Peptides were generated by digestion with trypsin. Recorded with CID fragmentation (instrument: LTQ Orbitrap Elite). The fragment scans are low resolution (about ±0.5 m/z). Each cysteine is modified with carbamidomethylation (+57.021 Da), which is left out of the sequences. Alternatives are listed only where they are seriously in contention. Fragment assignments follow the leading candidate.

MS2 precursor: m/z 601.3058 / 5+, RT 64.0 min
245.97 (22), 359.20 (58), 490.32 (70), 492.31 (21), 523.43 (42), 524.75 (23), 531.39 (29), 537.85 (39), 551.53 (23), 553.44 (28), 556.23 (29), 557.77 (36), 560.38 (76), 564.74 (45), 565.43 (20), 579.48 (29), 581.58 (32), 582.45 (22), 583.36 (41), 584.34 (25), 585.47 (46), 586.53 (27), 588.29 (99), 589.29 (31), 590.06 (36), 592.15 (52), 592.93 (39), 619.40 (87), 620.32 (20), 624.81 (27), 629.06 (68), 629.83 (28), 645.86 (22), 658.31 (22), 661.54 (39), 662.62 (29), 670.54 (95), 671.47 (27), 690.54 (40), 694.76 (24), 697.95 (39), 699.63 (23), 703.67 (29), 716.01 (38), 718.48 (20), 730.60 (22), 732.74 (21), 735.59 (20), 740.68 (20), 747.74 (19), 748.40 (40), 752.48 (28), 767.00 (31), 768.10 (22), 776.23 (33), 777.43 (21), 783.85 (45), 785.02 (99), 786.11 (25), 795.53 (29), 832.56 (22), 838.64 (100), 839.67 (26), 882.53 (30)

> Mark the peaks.
y3 +IAR: 359.20
y4 +M: 490.32
y5 +E: 619.40
y6 +E: 748.40
y13²⁺: 747.74
y14²⁺ +G: 776.23
y15²⁺ +I: 832.56
y19³⁺: 699.63
b11²⁺: 670.54
b14²⁺ +IGG: 783.85
b19³⁺: 703.67
b22³⁺ +FEE: 838.64
y4²⁺ or y2: 245.97
b6-H2O or b20³⁺: 752.48
y5+i: 620.32

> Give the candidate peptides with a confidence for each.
{"TDKVYYHHTGHIGGIKQATFEEMIAR": 0.99}

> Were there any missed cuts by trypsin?
Cleavage was missed after K3 and K16, for a total of 2.

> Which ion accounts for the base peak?
The signal at m/z 838.64 corresponds to b22³⁺, namely the first 22 residues (TDKVYYHHTGHIGGIKQATFEE), charge 3+.

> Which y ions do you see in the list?
y3, y4, y5, y6, y13, y14, y15 and y19.

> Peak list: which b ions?
b11, b14, b19 and b22.